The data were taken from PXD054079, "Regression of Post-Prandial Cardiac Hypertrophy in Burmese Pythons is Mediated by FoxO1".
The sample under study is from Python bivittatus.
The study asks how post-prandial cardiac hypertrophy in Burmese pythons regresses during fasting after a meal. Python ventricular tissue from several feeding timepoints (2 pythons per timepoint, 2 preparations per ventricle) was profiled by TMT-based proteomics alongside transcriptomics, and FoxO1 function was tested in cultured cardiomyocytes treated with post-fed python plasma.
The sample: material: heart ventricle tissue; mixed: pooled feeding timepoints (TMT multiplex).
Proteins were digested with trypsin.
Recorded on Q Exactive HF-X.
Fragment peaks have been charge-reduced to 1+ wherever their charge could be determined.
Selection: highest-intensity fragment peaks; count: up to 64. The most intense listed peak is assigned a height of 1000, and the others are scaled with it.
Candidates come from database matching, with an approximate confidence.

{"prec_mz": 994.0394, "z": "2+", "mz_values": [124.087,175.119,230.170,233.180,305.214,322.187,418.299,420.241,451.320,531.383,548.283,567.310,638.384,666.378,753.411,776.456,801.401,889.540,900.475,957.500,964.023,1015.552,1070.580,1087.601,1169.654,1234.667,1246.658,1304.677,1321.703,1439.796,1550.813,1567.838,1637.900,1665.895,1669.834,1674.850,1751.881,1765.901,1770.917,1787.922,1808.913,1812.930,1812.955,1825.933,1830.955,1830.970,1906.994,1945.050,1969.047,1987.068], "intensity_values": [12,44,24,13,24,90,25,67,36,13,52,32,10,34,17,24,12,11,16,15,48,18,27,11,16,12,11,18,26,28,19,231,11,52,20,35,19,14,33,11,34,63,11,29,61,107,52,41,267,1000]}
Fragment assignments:
175.119,y1
305.214,whole tag
322.187,y2
420.241,b1
548.283,y4
567.310,b2
638.384,a3
666.378,b3
753.411,b4
801.401,y7-NH3
900.475,b5
957.500,b6
1070.580,b7
1087.601,y10
1169.654,b8
1234.667,y11
1304.677,y12-NH3
1321.703,y12
1439.796,b11
1550.813,y14-NH3
1567.838,y14
1637.900,a13
1665.895,b13
1812.955,b14
1987.068,prec
First choice: (+304.21)-DFVSFGLVGGRPEFR 99%
Modified residues: a TMTpro tag on the N-terminus
Mass error: -0.3 ppm
Intensity explained: 65%
Cleavages seen: 11 of 14
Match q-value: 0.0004
Observed mass: 1986.064 Da